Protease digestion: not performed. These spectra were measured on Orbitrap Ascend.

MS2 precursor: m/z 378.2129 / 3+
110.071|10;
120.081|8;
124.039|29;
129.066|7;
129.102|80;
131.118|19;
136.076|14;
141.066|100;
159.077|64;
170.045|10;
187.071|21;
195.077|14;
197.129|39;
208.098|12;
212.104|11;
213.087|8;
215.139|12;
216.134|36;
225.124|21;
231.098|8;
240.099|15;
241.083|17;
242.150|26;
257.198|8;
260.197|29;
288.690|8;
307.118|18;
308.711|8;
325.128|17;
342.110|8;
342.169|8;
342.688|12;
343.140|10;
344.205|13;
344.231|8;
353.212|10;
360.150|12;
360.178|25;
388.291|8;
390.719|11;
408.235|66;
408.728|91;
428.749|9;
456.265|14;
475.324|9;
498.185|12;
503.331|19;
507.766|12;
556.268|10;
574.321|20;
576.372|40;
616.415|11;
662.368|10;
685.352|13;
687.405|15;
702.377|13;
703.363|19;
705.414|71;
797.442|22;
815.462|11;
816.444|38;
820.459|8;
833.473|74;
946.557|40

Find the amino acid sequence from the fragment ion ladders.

A neutral mass of 1131.617 Da follows from the precursor at m/z 378.2129 with charge 3+.

y ladder, starting at 19.018 for water plus a proton, read from the C-terminus:
y2 260.197: +241.179 = possibly K + L/I (order not shown)
y3 388.291: +128.094 = K
y4 475.324: +87.033 = S
y5 576.372: +101.048 = T
y6 705.414: +129.042 = E
y7 833.473: +128.059 = Q
y8 946.557: +113.084 = L/I
From the last y ion to the intact peptide (MH+): 186.07 = possibly W, or A + D, or E + G (order not shown)

Result: <gap 186.07>LQETSK<gap 241.179>, incomplete where a mass is shown. Read L as L or I.

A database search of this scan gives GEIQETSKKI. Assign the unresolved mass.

186.07: GE, 186.064 by calculation
241.179: KI, 241.179 by calculation
Its calculated mass is 1131.614 Da, and the precursor gives 1131.617.

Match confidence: 99%
Interpreted peaks: a2 = 159.08, b2 = 187.07, internal ET-H2O = 213.09, internal SK = 216.13, internal ET = 231.10, internal IQ = 242.15, internal KK = 257.20, y2 = 260.20, y5 2+ = 288.69, y6-H2O 2+ = 344.21, internal SKK = 344.23, y6 2+ = 353.21, y3 = 388.29, y7-H2O 2+ = 408.24, y7-NH3 2+ = 408.73, y4 = 475.32, y5 = 576.37, y6-H2O = 687.41, y6 = 705.41, y7-H2O = 815.46, y7-NH3 = 816.44, y7 = 833.47, y8 = 946.56